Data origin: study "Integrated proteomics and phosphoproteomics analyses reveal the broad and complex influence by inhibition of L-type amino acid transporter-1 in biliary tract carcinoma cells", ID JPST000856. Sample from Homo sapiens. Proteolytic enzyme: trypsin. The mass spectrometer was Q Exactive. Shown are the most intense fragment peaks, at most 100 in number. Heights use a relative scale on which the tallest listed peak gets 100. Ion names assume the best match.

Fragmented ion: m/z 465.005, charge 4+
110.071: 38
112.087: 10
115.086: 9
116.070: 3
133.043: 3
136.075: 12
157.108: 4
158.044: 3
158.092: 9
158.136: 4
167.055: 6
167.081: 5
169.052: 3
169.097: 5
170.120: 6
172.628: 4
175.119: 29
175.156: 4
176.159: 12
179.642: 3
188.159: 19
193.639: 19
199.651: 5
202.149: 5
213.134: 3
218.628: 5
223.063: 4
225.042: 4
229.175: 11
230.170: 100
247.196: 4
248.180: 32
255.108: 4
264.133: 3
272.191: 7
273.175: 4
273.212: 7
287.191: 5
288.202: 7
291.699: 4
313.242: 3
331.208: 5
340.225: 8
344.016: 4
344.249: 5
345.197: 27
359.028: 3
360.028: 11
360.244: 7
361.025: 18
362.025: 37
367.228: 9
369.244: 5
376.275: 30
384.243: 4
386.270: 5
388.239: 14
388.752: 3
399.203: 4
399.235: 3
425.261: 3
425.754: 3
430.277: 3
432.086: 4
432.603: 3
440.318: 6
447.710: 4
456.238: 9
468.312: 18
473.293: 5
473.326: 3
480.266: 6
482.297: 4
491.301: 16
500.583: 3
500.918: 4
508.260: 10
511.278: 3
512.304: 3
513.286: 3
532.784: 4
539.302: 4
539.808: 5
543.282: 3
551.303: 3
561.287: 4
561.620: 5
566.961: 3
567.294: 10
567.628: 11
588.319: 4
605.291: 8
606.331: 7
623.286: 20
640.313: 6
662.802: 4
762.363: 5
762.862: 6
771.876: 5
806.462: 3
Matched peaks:
mz,ion
376.275,y(1) +K(tmt)
491.301,y(2) +D
606.331,y(3) +D
482.297,y(4)++ +K(tmt)
539.808,y(5)++ +D
345.197,b(1) +(tmt)-D
508.260,b(2) +Y
623.286,b(3) +D
447.710,b(5)++ +RD
456.238,b(7)+++ +K(tmt)D
473.293,y(2)-H2O
588.319,y(3)-H2O
762.363,b(4)-NH3
480.266,a(2)
112.087,imm(R-NH3)
136.075,imm(Y)
230.170,tag ion
Best match: (tmt)-DYDRDK(tmt)DDK(tmt)
Conf.: 99%
Backbone bonds with an ion: 8 of 8; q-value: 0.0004; Taxon: Homo sapiens; Observed mass: 1855.991 Da; Residues whose order the peaks leave open: none